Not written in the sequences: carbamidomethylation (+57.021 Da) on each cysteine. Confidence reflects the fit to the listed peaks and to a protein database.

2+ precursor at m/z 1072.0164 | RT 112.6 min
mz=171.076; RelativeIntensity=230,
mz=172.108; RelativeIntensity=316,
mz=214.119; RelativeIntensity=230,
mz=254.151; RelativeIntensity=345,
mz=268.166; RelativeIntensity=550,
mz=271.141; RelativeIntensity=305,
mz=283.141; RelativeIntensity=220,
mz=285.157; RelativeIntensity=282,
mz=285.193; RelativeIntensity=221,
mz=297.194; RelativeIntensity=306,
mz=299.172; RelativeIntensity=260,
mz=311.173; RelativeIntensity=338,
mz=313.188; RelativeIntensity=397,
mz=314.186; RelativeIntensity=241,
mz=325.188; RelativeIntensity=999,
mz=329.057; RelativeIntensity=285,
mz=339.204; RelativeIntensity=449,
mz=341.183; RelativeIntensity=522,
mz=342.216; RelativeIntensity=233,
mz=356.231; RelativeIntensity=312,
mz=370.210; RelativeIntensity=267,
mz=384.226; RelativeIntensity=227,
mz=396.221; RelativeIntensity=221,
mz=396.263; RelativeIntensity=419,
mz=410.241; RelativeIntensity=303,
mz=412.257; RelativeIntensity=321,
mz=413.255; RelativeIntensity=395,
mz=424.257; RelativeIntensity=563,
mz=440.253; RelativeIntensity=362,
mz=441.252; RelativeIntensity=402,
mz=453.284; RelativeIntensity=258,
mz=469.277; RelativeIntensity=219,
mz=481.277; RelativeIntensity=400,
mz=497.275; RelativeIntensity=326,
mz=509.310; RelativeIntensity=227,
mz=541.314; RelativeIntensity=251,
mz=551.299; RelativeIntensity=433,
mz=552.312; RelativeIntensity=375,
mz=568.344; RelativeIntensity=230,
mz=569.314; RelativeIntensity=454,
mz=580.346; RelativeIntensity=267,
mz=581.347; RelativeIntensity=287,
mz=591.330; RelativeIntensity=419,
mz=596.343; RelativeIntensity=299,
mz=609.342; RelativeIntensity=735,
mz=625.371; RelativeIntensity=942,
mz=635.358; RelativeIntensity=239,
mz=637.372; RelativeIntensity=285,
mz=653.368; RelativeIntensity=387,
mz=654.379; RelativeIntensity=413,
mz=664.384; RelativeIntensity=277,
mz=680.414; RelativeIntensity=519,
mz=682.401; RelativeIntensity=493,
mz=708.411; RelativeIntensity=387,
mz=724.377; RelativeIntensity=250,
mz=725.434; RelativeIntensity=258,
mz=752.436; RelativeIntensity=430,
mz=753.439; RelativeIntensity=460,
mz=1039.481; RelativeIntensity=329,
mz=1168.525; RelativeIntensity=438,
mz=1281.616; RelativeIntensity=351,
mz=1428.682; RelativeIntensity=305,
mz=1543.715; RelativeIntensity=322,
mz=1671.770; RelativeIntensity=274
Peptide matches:
#1 IGTSIQDFIEAEDDLSSFR: 90%
Mods: none
Monoisotopic mass: 2142.0117 Da
Bond coverage: 8 of 18
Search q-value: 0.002
Protein match: Periostin (POSTN, Q15063)
Location: 233-251
Observed mass: 2142.018 Da
Cleavage: one end was not made by the enzyme
Order not shown by the fragments: I1-I5, A11-D13, L15-R19
Identified fragments: 254.15 b3-18, 341.18 b4-18, 591.33 y5-18, 609.34 y5, 724.38 y6, 1039.48 y9, 1168.53 y10, 1281.62 y11, 1428.68 y12, 1543.72 y13, 1671.77 y14

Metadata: The material is from Homo sapiens. Experimental condition: material: decellularized lung tissue. Digestion protease: trypsin. Instrument = Orbitrap Fusion Lumos; fragmentation = HCD.